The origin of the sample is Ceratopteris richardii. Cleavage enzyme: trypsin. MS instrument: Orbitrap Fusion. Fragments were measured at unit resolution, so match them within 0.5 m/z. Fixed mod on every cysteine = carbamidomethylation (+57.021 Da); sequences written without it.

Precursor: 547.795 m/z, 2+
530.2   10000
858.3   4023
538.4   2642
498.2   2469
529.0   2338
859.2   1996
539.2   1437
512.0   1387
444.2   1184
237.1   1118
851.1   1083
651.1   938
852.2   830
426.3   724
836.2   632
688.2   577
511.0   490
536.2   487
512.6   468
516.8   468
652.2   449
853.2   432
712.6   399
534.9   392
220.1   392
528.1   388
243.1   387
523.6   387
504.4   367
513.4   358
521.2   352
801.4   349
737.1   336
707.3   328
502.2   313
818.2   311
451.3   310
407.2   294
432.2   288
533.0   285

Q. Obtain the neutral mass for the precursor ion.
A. The expression (m/z − 1.00728) × 2 evaluates to 1093.575 Da.

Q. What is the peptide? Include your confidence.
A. VHGLEDLSPK
Conf.: very high, 99%
Alternatives: none found

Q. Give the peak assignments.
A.
237.1  b2
407.2  b4
444.2  y4
498.2  y9(2+)
536.2  b5
538.4  p-H2O(2+)
651.1  b6
652.2  b6+i
688.2  y6
801.4  y7
851.1  b8
858.3  y8
859.2  y8+i